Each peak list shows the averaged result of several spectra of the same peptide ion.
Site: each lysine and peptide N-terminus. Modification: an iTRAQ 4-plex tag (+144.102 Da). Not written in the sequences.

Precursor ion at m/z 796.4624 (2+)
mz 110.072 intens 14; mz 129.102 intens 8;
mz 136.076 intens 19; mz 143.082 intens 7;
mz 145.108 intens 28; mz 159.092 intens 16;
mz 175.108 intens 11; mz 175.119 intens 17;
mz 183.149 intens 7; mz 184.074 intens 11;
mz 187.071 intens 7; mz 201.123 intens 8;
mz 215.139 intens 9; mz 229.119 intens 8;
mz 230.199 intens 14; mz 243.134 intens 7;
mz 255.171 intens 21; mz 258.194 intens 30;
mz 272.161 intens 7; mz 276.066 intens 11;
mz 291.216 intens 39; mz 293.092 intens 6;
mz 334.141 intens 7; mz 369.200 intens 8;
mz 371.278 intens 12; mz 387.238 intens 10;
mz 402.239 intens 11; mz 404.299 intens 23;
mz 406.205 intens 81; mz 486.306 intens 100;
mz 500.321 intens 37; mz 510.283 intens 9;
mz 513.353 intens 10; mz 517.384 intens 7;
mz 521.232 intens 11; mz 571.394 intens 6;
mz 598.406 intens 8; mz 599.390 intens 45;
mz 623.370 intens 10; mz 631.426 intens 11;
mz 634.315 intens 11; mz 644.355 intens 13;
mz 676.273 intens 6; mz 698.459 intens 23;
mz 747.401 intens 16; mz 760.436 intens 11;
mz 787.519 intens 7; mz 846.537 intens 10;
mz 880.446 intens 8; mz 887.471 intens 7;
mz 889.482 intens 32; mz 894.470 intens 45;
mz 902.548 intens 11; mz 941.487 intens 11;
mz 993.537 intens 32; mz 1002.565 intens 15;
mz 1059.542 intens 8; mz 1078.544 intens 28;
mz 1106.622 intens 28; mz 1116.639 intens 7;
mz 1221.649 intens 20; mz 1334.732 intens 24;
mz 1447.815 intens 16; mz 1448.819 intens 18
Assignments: y1+ +R (175.119) | y4+ +GSS (406.205) | y5+ +D (521.232) | y6+ +L (634.315) | y7+ +L (747.401) | y8+ +F (894.470) | y9+ +V (993.537) | y10+ +L (1106.622) | y11+ +D (1221.649) | y12+ +L (1334.732) | b1+ +L (258.194) | b2+ +L (371.278) | b3+ +D (486.306) | b4+ +L (599.390) | b5+ +V (698.459) | a1+ (230.199) | a4+ (571.394) | int. LD-CO (201.123) | int. LD (229.119) | cleaved tag (145.108)
Leading candidate: LLDLVFLLDGSSR (prob. 99%)
Chemical formula: C70[13C]3H122N17[15N]O21
Share of listed intensity explained: 50%
Cleavages seen: 10 of 12
Stretches of unproven order: G10-S12

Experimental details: The sample was sourced from Plasmodium falciparum. Fragmented using HCD.